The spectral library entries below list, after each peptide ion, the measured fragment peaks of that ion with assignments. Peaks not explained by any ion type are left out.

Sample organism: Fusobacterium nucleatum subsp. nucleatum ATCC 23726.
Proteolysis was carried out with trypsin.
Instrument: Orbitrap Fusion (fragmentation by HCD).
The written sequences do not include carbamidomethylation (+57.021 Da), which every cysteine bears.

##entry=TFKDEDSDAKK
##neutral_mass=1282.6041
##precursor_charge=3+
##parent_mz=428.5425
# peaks
  120.080: 18 (immonium F)
  129.102: 100 (y1-H2O)
  130.086: 12 (y1-NH3)
  147.112: 18 (y1)
  173.626: 5 (y3(2+))
  175.071: 2 (internal-DS-CO)
  200.140: 10 (internal-AK)
  203.067: 3 (internal-DS)
  217.082: 4 (internal-DE-CO)
  221.129: 44 (a2)
  244.130: 4 (internal-KD)
  245.078: 3 (internal-DE)
  249.125: 2 (b2)
  257.199: 3 (y2-H2O)
  274.658: 4 (y5(2+))
  275.209: 11 (y2)
  276.171: 3 (internal-FK)
  315.169: 2 (internal-DAK)
  318.097: 3 (internal-DSD)
  346.247: 17 (y3)
  355.165: 2 (internal-KDE-H2O)
  360.107: 2 (internal-DED)
  373.178: 3 (internal-KDE)
  389.133: 2 (internal-DSDA)
  391.202: 4 (internal-FKD)
  447.140: 2 (internal-DEDS)
  454.199: 2 (y8(2+))
  461.277: 11 (y4)
  475.230: 6 (b4-NH3)
  492.250: 4 (b4)
  509.246: 3 (y9-H2O(2+))
  509.741: 3 (y9-NH3(2+))
  518.253: 6 (y9(2+))
  548.309: 12 (y5)
  591.792: 2 (y10(2+))
  592.292: 2 (y10(2+)+i)
  621.293: 2 (b5)
  646.305: 2 (y6-NH3)
  663.342: 7 (y6)
  736.325: 2 (b6)
  774.379: 3 (y7-H2O)
  792.368: 5 (y7)
  889.398: 6 (y8-H2O)
  890.386: 3 (y8-NH3)
  907.412: 18 (y8)
Match confidence: confident